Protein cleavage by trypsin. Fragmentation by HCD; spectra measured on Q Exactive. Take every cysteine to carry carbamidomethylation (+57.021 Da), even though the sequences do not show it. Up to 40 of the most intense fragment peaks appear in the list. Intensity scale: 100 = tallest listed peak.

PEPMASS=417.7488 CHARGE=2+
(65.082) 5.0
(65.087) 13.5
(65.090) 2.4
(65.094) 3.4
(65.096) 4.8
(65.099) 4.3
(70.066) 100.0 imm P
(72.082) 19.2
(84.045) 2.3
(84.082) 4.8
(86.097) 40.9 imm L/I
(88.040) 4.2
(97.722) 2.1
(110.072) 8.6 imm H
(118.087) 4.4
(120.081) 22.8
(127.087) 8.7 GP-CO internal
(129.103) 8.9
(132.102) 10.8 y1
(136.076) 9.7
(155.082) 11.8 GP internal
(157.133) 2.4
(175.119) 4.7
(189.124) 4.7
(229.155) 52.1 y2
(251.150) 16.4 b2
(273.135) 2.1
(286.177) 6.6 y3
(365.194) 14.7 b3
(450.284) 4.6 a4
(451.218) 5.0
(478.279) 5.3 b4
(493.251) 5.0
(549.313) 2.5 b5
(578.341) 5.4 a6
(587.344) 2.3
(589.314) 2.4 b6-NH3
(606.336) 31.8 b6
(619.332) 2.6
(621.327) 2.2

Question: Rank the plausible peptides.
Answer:
#1 LHNIAGPL, probability 0.99

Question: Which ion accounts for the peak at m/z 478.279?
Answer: Peak m/z 478.279 -> b4: the first 4 residues (LHNI), charge 1+.